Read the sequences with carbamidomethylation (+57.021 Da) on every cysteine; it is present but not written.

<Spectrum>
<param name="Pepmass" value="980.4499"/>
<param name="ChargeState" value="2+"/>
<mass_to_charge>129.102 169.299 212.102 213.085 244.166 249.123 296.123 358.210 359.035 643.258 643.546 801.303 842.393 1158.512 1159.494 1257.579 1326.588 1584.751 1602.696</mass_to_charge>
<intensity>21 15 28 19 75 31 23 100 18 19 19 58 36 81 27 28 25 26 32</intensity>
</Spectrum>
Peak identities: y3 = 358.210 | y11 = 1158.512 | y12 = 1257.579 | y16^2 = 842.393 | b15 = 1602.696 | y1-18 = 129.102 | a2 = 249.123 | internal-PN = 212.102
ID: EFPDTLVHSMAMGADPNK
Confidence in the match: low, 60%
Observed mass: 1958.885 Da

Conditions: The study's record names Spodoptera frugiperda and Trichoplusia ni. The proteins were cleaved with trypsin. Fragment peaks have been charge-reduced to 1+ wherever their charge could be determined.